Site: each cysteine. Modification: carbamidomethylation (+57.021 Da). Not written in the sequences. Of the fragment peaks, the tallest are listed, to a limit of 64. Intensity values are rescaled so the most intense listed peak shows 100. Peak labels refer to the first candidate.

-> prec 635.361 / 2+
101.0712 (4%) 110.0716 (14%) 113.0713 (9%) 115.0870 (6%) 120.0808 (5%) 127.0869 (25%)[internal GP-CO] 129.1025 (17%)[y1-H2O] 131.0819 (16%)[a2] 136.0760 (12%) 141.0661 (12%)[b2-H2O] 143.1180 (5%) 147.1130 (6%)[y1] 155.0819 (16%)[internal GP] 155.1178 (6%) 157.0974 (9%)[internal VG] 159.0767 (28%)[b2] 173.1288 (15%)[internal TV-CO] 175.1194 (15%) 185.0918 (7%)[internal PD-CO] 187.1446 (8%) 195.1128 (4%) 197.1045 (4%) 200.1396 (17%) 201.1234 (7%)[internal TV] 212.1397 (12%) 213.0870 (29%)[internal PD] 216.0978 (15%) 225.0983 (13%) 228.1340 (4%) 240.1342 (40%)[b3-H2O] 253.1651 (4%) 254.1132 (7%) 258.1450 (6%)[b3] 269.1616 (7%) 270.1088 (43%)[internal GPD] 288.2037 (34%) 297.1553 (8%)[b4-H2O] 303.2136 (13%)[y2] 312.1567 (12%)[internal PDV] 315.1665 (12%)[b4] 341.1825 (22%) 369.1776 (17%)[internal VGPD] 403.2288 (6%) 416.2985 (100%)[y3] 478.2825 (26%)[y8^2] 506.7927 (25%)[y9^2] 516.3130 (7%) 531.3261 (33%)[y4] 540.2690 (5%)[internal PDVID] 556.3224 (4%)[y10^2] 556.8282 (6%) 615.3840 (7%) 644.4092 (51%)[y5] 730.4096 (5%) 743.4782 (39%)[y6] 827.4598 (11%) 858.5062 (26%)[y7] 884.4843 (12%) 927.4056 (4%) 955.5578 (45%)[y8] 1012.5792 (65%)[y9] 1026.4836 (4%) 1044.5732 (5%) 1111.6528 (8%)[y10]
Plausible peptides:
#1 GTVGPDVIDIRK, probability 0.99
Molecular formula: C55H96N16O18; Theoretical neutral mass: 1268.7089 Da; Backbone bonds with an ion: 10 of 11; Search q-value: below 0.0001; Species: Bordetella bronchiseptica; Measured neutral mass: 1268.707 Da; Residues whose order the peaks leave open: G1-T2

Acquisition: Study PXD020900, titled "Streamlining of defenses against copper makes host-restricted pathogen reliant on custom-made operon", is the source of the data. organism=Bordetella bronchiseptica. Recorded for this sample: material: cells; medium: Stainer-Scholte medium. Digestion protease: trypsin. MS used: Q Exactive.